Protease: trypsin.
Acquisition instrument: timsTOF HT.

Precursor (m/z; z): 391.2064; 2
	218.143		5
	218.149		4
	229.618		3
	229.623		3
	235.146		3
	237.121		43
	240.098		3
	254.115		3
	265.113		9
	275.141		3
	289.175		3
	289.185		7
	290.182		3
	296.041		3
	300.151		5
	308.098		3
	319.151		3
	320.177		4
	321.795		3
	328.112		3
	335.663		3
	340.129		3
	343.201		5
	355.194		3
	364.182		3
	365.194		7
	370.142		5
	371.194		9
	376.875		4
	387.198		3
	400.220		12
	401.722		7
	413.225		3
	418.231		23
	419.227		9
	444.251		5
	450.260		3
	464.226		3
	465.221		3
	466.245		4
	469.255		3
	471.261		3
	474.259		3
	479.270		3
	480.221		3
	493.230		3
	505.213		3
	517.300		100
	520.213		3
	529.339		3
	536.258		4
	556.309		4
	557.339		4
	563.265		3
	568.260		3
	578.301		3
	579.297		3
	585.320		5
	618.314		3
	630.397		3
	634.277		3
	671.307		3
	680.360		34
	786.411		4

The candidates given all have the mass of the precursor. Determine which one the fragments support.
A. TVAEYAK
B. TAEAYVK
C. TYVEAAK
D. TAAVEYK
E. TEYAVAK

C

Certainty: almost certain
Interpreted peaks: y2 (218.15); a2 (237.12); b2 (265.11); y3 (289.19); b3 (364.18); int VEAA (371.19); y4-H2O (400.22); y4 (418.23); b4 (493.23); y5 (517.30); y6 (680.36)